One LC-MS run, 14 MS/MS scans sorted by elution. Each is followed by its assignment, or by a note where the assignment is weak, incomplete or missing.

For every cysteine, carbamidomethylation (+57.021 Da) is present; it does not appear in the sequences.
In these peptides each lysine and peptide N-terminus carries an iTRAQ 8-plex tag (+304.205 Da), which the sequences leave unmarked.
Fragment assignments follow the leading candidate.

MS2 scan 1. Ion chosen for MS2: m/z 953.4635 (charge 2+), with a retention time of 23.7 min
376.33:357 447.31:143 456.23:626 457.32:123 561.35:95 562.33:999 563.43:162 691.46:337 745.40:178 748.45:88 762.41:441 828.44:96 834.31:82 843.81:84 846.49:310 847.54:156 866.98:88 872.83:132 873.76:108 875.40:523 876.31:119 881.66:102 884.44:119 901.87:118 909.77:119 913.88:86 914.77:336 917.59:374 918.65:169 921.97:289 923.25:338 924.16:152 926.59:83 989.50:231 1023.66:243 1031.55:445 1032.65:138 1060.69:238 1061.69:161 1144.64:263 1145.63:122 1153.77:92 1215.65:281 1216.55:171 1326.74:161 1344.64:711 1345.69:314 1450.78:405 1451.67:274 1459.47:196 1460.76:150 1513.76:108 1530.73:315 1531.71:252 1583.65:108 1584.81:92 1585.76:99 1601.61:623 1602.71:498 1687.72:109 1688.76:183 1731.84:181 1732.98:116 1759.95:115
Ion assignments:
* 456.23 = y4
* 745.40 = y7 +SSN[Deamidated]
* 846.49 = y8 +T
* 917.59 = y9 +A
* 1031.55 = y10 +N
* 1144.64 = y11 +L
* 1215.65 = y12 +A
* 1344.64 = y13 +E
* 1530.73 = y15 +AD
* 376.33 = b1 +A
* 447.31 = b2 +A
* 562.33 = b3 +D
* 691.46 = b4 +E
* 762.41 = b5 +A
* 875.40 = b6 +L
* 989.50 = b7 +N
* 1060.69 = b8 +A
* 1450.78 = b12
* 1731.84 = b15 +GSH
* 828.44 = y8-H2O
* 1326.74 = y13-H2O
* 1513.76 = y15-NH3
* 457.32 = y4 13C
* 563.43 = b3 13C
* 876.31 = b6 13C
* 918.65 = y9 13C
* 1032.65 = y10 13C
* 1061.69 = b8 13C
* 1145.63 = y11 13C
* 1216.55 = y12 13C
* 1345.69 = y13 13C
* 1451.67 = b12 13C
* 1531.71 = y15 13C
* 1732.98 = b15 13C
Peptide candidates:
* AADEALNATSSN[Deamidated]GSHR 0.99
Modified residues: deamidation on N12; Observed mass: 1904.912 Da; Residues the ladder does not order: S10-N12, G13-H15

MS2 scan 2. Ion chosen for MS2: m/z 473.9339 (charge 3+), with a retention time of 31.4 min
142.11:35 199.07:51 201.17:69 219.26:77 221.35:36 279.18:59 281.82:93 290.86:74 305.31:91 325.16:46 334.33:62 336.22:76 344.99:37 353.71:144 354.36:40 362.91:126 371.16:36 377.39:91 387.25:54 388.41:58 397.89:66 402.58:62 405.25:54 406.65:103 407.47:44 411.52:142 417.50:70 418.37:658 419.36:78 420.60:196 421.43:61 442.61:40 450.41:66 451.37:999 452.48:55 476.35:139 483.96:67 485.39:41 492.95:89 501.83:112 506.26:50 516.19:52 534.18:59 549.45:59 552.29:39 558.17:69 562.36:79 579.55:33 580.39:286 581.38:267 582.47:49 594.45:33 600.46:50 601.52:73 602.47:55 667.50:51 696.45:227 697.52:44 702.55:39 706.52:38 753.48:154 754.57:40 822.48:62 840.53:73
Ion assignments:
* 451.37 = y1 +K
* 580.39 = y2 +E
* 667.50 = y3 +S
* 362.91 = y4++ +G
* 501.83 = y6++ +YN[Deamidated]
* 418.37 = b1 +L
* 696.45 = b3 +YN[Deamidated]
* 753.48 = b4 +G
* 377.39 = b4++
* 840.53 = b5 +S
* 562.36 = y2-H2O
* 492.95 = y6-H2O++
* 476.35 = b6-H2O++
* 420.60 = y5++ or b5++
* 419.36 = b1 13C
* 452.48 = y1 13C
* 697.52 = b3 13C
* 754.57 = b4 13C
Peptide candidates:
* LYN[Deamidated]GSEK 0.95
Modified residues: deamidation on N3; Observed mass: 1418.780 Da; Residues the ladder does not order: Y2-N3

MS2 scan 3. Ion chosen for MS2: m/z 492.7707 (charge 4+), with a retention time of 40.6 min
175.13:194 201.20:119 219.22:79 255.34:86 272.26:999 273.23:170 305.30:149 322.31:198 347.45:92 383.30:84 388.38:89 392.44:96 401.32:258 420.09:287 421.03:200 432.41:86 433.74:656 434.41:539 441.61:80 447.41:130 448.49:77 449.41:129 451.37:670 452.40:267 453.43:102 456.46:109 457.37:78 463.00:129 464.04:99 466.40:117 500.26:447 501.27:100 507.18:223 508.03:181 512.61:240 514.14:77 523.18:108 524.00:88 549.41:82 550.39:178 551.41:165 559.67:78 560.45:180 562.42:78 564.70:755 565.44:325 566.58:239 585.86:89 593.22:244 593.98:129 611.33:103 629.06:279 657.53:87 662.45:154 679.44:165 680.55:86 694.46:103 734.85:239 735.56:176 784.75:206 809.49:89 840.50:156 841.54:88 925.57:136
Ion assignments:
* 175.13 = y1 +R
* 272.26 = y2 +P
* 401.32 = y3 +E
* 500.26 = y4 +V
* 611.33 = y5 +E[Dehydrated]
* 392.44 = y7++ +AT
* 840.50 = y8 +G
* 434.41 = b1 +E
* 433.74 = b2++ +K
* 564.70 = b4++ +FD
* 629.06 = b6++ +GA
* 679.44 = b7++ +T
* 784.75 = b9++ +E[Dehydrated]V
* 383.30 = y3-H2O or y7-H2O++
* 501.27 = y4 13C
* 841.54 = y8 13C
Peptide candidates:
* EKFDGATE[Dehydrated]VEPR 0.70
* EKFDGAT[Dehydrated]EVEPR 0.15
The peaks do not settle the modification site.
Observed mass: 1967.054 Da

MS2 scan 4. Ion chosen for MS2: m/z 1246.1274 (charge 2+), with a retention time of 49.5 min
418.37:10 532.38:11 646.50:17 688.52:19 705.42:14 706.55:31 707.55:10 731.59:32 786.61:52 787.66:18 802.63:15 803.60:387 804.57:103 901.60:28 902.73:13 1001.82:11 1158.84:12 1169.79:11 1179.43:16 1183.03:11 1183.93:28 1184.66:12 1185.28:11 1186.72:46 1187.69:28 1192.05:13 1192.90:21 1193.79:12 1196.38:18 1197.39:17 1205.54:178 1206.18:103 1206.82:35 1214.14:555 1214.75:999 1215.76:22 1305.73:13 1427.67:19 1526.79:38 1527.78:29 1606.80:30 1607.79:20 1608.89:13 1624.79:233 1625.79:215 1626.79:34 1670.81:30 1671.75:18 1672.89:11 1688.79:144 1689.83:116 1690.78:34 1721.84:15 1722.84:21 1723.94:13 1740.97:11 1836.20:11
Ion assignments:
* 705.42 = y7
* 1688.79 = y17
* 803.60 = b4
* 1186.72 = b8
* 1670.81 = y17-H2O
* 786.61 = b4-NH3
* 787.66 = b4-NH3 13C
* 804.57 = b4 13C
* 1187.69 = b8 13C
* 1689.83 = y17 13C
Peptide candidates:
* LNRDPTGQP[Oxidation]GGELMLGGTDSR 0.65
* LNRDPTGQPGGELM[Oxidation]LGGTDSR 0.35
The peaks do not settle the modification site.
Observed mass: 2490.240 Da

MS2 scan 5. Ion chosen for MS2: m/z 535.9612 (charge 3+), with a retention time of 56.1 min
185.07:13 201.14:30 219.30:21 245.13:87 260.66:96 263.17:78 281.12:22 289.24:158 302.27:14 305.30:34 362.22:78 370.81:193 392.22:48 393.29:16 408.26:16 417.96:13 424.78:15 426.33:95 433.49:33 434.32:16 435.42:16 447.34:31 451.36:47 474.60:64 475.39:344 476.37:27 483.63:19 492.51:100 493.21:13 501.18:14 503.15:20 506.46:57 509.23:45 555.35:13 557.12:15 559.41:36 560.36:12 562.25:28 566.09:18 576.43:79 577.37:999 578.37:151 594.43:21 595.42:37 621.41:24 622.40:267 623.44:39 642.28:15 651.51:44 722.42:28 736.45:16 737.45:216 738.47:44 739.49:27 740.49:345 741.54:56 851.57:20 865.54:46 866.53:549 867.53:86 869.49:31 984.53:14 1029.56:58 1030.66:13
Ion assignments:
* 451.36 = y1 +K
* 260.66 = y2++ +S[Dehydrated]
* 577.37 = y3 +G
* 289.24 = y3++
* 740.49 = y4 +Y
* 370.81 = y4++
* 869.49 = y5 +E
* 984.53 = y6 +D
* 492.51 = y6++
* 362.22 = b1 +G
* 475.39 = b2 +L
* 622.40 = b3 +F
* 737.45 = b4 +D
* 866.53 = b5 +E
* 1029.56 = b6 +Y
* 559.41 = y3-H2O
* 722.42 = y4-H2O
* 426.33 = y5-H2O++
* 506.46 = b6-H2O++
* 447.34 = a2
* 594.43 = a3
* 476.37 = b2 13C
* 560.36 = y3-H2O 13C
* 623.44 = b3 13C
* 738.47 = b4 13C
* 741.54 = y4 13C
* 867.53 = b5 13C
* 1030.66 = b6 13C
Peptide candidates:
* GLFDEYGS[Dehydrated]K 0.90
Modified residues: dehydration on S8; Observed mass: 1604.862 Da; Residues the ladder does not order: none

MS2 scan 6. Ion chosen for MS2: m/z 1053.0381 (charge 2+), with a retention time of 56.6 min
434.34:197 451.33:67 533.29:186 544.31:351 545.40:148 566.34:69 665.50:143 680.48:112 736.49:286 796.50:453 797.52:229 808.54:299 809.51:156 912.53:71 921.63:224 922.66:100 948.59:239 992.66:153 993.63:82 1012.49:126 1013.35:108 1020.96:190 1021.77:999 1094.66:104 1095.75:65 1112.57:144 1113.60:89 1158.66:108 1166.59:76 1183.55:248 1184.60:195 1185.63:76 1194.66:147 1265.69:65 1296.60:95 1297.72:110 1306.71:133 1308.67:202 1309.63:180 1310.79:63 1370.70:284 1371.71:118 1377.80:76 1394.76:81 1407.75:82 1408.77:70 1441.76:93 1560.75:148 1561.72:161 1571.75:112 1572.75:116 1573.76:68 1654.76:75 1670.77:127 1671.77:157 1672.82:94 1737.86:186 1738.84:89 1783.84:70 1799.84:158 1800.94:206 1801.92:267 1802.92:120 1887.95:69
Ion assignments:
* 544.31 = y5
* 796.50 = y7 +HD
* 1112.57 = y10 +SND
* 1183.55 = y11 +A
* 1296.60 = y12 +I
* 1571.75 = y14 +FQ
* 1670.77 = y15 +V
* 434.34 = b1 +E
* 533.29 = b2 +V
* 680.48 = b3 +F
* 808.54 = b4 +Q
* 921.63 = b5 +I
* 992.66 = b6 +A
* 1308.67 = b9 +SND
* 1560.75 = b11 +HD
* 1094.66 = y10-H2O
* 1166.59 = y11-NH3
* 1407.75 = y13-NH3
* 545.40 = y5 13C
* 797.52 = y7 13C
* 809.51 = b4 13C
* 922.66 = b5 13C
* 993.63 = b6 13C
* 1095.75 = y10-H2O 13C
* 1113.60 = y10 13C
* 1184.60 = y11 13C
* 1309.63 = b9 13C
* 1408.77 = y13-NH3 13C
* 1561.72 = b11 13C
* 1572.75 = y14 13C
* 1671.77 = y15 13C
Peptide candidates:
* EVFQIASNDHDAAINR selected as M+1 0.95
Modified residues: only the fixed ones; Observed mass: 2104.062 Da (M+1 peak); Residues the ladder does not order: S7-D9, H10-D11, A12-R16

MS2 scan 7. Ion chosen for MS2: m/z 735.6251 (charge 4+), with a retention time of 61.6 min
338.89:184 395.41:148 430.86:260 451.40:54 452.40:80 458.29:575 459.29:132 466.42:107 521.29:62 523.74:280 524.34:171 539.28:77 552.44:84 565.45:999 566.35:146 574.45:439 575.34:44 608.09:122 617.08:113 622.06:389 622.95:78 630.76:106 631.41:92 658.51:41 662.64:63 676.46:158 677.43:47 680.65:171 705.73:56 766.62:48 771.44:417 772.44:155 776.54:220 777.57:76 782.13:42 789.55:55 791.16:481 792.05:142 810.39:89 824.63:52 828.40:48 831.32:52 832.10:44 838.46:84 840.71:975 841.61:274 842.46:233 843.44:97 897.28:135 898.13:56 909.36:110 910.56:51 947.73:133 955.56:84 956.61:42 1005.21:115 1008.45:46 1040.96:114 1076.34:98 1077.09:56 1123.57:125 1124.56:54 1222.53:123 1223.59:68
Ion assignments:
* 458.29 = y4
* 771.44 = y7 +PTD
* 955.56 = y9 +LA
* 451.40 = y13+++
* 791.16 = y16++ +N[Deamidated]GG
* 840.71 = y17++ +V
* 897.28 = y18++ +I
* 947.73 = y19++ +T
* 1005.21 = y20++ +D
* 452.40 = b1 +F
* 539.28 = b2 +S
* 338.89 = b3++ +H
* 789.55 = b4 +L
* 395.41 = b4++
* 430.86 = b5++ +A
* 466.42 = b6++ +A
* 523.74 = b7++ +D
* 574.45 = b8++ +T
* 680.65 = b10++ +IV
* 766.62 = b12++ +N[Deamidated]G
* 521.29 = b2-H2O
* 658.51 = b3-H2O
* 676.46 = b3 or y13++
* 1076.34 = y22++ or b19-H2O++
* 459.29 = y4 13C
* 772.44 = y7 13C
* 956.61 = y9 13C
Peptide candidates:
* FSHLAADTIVN[Deamidated]GGATSHLAPTDPADR 0.85
Modified residues: deamidation on N11; Observed mass: 2938.471 Da; Residues the ladder does not order: N11-G12, A14-H17, L18-A19, P20-D22, P23-R26

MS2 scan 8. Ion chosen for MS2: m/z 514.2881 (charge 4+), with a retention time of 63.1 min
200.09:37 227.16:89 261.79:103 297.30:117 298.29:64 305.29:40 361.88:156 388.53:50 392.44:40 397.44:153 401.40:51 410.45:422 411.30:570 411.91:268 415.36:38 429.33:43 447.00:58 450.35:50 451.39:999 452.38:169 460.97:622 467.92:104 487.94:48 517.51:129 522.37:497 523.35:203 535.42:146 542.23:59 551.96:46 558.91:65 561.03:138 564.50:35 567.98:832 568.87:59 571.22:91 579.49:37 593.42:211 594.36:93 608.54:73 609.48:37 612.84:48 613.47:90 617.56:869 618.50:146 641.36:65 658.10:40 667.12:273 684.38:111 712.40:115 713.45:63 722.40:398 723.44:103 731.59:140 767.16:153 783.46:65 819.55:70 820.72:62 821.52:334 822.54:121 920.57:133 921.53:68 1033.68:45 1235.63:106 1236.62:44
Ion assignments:
* 451.39 = y1 +K
* 522.37 = y2 +A
* 261.79 = y2++
* 593.42 = y3 +A
* 297.30 = y3++
* 819.55 = y5 +PE
* 410.45 = y5++
* 467.92 = y6++ +D
* 567.98 = y8++ +LS
* 617.56 = y9++ +V
* 821.52 = b4
* 411.30 = b4++
* 920.57 = b5 +V
* 460.97 = b5++
* 1033.68 = b6 +L
* 517.51 = b6++
* 561.03 = b7++ +S
* 1235.63 = b8 +D
* 731.59 = b10++ +PE
* 767.16 = b11++ +A
* 558.91 = y8-H2O++
* 608.54 = y9-H2O++
* 551.96 = b7-H2O++
* 361.88 = y4++ or b3++
* 667.12 = y10++ or b9++
* 722.40 = b3 or y4
* 452.38 = y1 13C
* 822.54 = b4 13C
* 921.53 = b5 13C
* 1236.62 = b8 13C
Peptide candidates:
* W[Dioxidation]AQVVLSDPEAAK 0.90
Modified residues: dioxidation on W1; Observed mass: 2053.123 Da; Residues the ladder does not order: W1-V4, P9-E10

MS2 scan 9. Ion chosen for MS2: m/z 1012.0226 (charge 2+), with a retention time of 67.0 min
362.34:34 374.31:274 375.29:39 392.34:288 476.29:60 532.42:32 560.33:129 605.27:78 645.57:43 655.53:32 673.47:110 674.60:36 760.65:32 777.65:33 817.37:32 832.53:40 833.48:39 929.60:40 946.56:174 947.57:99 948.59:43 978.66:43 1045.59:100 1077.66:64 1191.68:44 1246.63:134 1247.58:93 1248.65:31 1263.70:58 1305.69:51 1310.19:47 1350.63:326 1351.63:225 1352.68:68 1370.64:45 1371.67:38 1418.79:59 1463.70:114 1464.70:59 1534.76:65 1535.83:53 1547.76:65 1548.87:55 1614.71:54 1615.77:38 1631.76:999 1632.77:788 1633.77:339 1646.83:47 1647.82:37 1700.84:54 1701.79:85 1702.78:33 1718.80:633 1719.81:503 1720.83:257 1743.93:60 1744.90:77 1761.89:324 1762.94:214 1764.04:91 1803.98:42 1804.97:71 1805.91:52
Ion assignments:
* 476.29 = y4
* 605.27 = y5 +E
* 832.53 = y7 +NL
* 946.56 = y8 +N
* 1045.59 = y9 +V
* 1263.70 = y10 +W[Dioxidation]
* 1350.63 = y11 +S
* 1463.70 = y12 +I
* 1534.76 = y13 +A
* 1631.76 = y14 +P
* 392.34 = b1 +S
* 560.33 = b3 +PA
* 673.47 = b4 +I
* 978.66 = b6 +SW[Dioxidation]
* 1077.66 = b7 +V
* 1191.68 = b8 +N
* 1305.69 = b9 +N
* 1418.79 = b10 +L
* 1547.76 = b11 +E
* 1646.83 = b12 +V
* 1761.89 = b13 +D
* 1246.63 = y10-NH3
* 1614.71 = y14-NH3
* 655.53 = b4-H2O
* 1743.93 = b13-H2O
* 1744.90 = b13-NH3
* 532.42 = a3
* 645.57 = a4
* 674.60 = b4 13C
* 947.57 = y8 13C
* 1247.58 = y10-NH3 13C
* 1351.63 = y11 13C
* 1464.70 = y12 13C
* 1535.83 = y13 13C
* 1548.87 = b11 13C
* 1615.77 = y14-NH3 13C
* 1632.77 = y14 13C
* 1647.82 = b12 13C
* 1762.94 = b13 13C
Peptide candidates:
* SPAISW[Dioxidation]VNNLEVDSR 0.90
Modified residues: dioxidation on W6; Observed mass: 2022.031 Da; Residues the ladder does not order: S14-R15

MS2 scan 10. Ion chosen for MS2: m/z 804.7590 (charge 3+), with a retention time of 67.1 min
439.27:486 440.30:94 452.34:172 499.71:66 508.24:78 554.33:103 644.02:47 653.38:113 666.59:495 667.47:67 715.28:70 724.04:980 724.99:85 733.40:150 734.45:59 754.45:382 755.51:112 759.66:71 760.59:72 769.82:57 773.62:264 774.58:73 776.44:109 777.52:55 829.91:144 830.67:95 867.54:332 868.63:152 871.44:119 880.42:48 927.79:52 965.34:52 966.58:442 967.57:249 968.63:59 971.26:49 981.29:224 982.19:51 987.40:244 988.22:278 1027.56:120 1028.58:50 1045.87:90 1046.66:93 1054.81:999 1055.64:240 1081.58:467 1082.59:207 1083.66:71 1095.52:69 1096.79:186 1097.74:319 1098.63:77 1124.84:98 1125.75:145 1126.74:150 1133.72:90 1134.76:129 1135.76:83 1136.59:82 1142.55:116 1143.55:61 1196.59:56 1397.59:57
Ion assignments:
* 439.27 = y3 +YTR
* 554.33 = y4 +D
* 653.38 = y5 +V
* 754.45 = y6 +T
* 867.54 = y7 +L
* 966.58 = y8 +V
* 1081.58 = y9 +D
* 1196.59 = y10 +D
* 981.29 = y13++ +KNW[Dioxidation]
* 452.34 = b1 +F
* 666.59 = b5++
* 724.04 = b6++ +D
* 773.62 = b7++ +V
* 829.91 = b8++ +L
* 880.42 = b9++ +T
* 987.40 = b11++ +VD
* 440.30 = y3 13C
* 755.51 = y6 13C
* 868.63 = y7 13C
* 967.57 = y8 13C
* 1082.59 = y9 13C
Peptide candidates:
* FKNW[Dioxidation]DDVLTVDYTR 0.90
Modified residues: dioxidation on W4; Observed mass: 2411.255 Da; Residues the ladder does not order: K2-W4, Y12-R14

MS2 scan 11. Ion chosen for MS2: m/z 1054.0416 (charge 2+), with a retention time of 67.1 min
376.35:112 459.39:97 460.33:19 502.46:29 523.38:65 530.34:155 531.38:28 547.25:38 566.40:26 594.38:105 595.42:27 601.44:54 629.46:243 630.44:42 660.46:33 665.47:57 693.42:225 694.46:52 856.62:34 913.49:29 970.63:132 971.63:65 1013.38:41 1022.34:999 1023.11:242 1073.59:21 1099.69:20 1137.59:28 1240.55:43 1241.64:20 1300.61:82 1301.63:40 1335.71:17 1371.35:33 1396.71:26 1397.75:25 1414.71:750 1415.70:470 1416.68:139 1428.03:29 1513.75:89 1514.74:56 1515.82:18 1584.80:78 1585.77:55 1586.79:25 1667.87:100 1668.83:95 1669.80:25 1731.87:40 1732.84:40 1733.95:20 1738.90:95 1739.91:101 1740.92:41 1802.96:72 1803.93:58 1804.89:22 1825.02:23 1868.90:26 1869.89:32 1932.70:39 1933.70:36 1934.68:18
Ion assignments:
* 460.33 = y4
* 547.25 = y5 +S
* 660.46 = y6 +L
* 856.62 = y8 +PV
* 913.49 = y9 +G
* 970.63 = y10 +G
* 1099.69 = y11 +E
* 1414.71 = y13 +PW[Dioxidation]
* 1513.75 = y14 +V
* 1584.80 = y15 +A
* 1731.87 = y16 +M[Oxidation]
* 376.35 = b1 +A
* 523.38 = b2 +M[Oxidation]
* 594.38 = b3 +A
* 693.42 = b4 +V
* 1137.59 = b7 +PW[Dioxidation]E
* 530.34 = y5-NH3
* 1300.61 = y12-NH3
* 1396.71 = y13-H2O
* 566.40 = a3
* 665.47 = a4
* 531.38 = y5-NH3 13C
* 595.42 = b3 13C
* 694.46 = b4 13C
* 971.63 = y10 13C
* 1301.63 = y12-NH3 13C
* 1415.70 = y13 13C
* 1514.74 = y14 13C
* 1585.77 = y15 13C
* 1732.84 = y16 13C
Peptide candidates:
* AM[Oxidation]AVPW[Dioxidation]EGGPVLSAVDR 0.90
Modified residues: oxidation on M2 and dioxidation on W6; Observed mass: 2106.069 Da; Residues the ladder does not order: P5-W6, P10-V11, A14-R17

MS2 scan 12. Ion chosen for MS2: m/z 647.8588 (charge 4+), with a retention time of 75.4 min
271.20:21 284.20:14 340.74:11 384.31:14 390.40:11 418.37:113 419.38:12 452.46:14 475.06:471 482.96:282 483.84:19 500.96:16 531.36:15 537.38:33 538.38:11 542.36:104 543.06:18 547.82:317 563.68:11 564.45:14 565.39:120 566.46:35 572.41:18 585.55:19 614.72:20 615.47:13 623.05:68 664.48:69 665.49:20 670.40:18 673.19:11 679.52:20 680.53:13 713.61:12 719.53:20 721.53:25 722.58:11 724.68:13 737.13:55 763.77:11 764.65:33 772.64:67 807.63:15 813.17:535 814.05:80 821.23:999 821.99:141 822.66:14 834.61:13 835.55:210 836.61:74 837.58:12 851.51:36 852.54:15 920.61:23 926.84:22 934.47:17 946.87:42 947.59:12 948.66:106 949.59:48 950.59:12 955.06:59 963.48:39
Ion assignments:
* 764.65 = y10++
* 821.23 = y11++ +P[Oxidation]
* 547.82 = y11+++
* 418.37 = b1 +L
* 565.39 = b2 +F
* 664.48 = b3 +V
* 721.53 = b4 +G
* 835.55 = b5 +N
* 948.66 = b6 +L
* 475.06 = b6++
* 537.38 = a2
* 920.61 = a6
* 419.38 = b1 13C
* 566.46 = b2 13C
* 665.49 = b3 13C
* 722.58 = b4 13C
* 836.61 = b5 13C
* 949.59 = b6 13C
Peptide candidates:
* LFVGNLP[Oxidation]ADITEDEFKR 0.55
Observed mass: 2587.406 Da

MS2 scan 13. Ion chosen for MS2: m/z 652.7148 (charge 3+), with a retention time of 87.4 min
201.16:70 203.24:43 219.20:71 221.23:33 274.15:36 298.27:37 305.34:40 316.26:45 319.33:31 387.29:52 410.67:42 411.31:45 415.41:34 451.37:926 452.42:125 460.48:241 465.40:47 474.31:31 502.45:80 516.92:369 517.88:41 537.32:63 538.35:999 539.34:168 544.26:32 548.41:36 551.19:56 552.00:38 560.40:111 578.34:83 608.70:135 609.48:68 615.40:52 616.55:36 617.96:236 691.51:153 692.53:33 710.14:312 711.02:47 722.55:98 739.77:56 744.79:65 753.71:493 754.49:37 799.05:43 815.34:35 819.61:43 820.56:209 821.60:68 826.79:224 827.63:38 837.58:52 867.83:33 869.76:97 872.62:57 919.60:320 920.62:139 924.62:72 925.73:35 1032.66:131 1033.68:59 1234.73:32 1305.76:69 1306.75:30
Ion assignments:
* 451.37 = y1 +K
* 538.35 = y2 +S
* 722.55 = y4 +AL
* 837.58 = y5 +N[Deamidated]
* 924.62 = y6 +S
* 465.40 = b1 +C
* 578.34 = b2 +I
* 691.51 = b3 +I
* 820.56 = b4 +E
* 919.60 = b5 +V
* 460.48 = b5++
* 1032.66 = b6 +L
* 516.92 = b6++
* 1234.73 = b8 +SN[Deamidated]
* 617.96 = b8++
* 1305.76 = b9 +A
* 710.14 = b10++ +L
* 753.71 = b11++ +S
* 819.61 = y5-H2O
* 560.40 = b2-H2O or b7++
* 452.42 = y1 13C
* 539.34 = y2 13C
* 692.53 = b3 13C
* 821.60 = b4 13C
* 920.62 = b5 13C
* 925.73 = y6 13C
* 1033.68 = b6 13C
* 1306.75 = b9 13C
Peptide candidates:
* CIIEVLSN[Deamidated]ALSK 0.99
Modified residues: deamidation on N8; Observed mass: 1955.123 Da; Residues the ladder does not order: none

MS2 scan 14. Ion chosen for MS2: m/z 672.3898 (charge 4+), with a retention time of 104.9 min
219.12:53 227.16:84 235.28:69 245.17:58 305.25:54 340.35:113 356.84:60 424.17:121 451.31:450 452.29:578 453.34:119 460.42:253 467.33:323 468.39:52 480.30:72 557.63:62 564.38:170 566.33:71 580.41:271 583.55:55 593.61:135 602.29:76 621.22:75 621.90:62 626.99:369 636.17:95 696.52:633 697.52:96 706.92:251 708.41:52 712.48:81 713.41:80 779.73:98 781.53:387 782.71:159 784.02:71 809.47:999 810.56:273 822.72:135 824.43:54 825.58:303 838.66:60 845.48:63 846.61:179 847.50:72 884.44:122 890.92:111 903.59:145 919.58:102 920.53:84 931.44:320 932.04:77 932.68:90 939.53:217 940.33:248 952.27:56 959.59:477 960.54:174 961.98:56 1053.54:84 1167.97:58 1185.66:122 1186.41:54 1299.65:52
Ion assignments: none
Peptide candidates: unidentified
Observed mass: 2685.530 Da

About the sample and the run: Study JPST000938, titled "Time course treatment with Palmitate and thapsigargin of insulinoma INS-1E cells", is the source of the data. The analysed material came from Rattus rattus. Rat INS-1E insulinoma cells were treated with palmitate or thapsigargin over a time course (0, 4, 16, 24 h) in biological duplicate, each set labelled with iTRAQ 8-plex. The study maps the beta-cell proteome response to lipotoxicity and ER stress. The sample: material: INS-1E insulinoma cells; strain: INS-1E. Proteolytic enzyme: trypsin. These are CID spectra acquired on LTQ Orbitrap Velos. Fragments were measured at unit resolution, so match them within 0.5 m/z.